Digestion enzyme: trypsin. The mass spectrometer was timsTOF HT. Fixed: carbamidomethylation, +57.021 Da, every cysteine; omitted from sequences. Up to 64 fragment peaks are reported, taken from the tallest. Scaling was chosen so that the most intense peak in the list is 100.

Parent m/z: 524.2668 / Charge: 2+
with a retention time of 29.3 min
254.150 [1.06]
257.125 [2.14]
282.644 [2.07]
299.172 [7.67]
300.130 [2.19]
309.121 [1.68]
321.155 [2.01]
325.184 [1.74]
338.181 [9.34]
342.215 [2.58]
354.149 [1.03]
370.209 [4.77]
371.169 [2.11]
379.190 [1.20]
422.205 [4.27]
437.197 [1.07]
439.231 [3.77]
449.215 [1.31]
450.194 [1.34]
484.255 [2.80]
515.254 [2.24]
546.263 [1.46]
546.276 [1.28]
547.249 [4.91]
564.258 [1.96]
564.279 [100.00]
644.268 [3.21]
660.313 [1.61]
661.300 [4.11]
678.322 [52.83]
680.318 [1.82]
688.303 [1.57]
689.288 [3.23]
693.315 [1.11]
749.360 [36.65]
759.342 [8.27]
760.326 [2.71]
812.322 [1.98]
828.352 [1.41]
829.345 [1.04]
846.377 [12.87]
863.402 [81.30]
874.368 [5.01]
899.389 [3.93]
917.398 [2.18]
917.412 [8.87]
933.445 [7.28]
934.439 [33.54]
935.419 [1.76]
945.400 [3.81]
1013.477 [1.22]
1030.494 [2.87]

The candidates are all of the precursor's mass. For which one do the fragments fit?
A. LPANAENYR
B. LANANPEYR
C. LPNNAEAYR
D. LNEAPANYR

B - LANANPEYR. Matched fragment ions of the b and y series: 2 for A, 10 for B, 4 for C and 2 for D.

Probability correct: 99%
Peak assignments:
* 338.181 = y2
* 564.279 = y4
* 282.644 = y4^2
* 678.322 = y5
* 749.360 = y6
* 863.402 = y7
* 934.439 = y8
* 299.172 = b3
* 370.209 = b4
* 484.255 = b5
* 321.155 = y2-NH3
* 449.215 = y3-H2O
* 546.263 = y4-H2O
* 547.249 = y4-NH3
* 660.313 = y5-H2O
* 661.300 = y5-NH3
* 846.377 = y7-NH3
* 917.412 = y8-NH3
* 693.315 = b7-NH3
* 342.215 = a4
* 257.125 = internal ANA
* 300.130 = internal NAN
* 371.169 = internal ANAN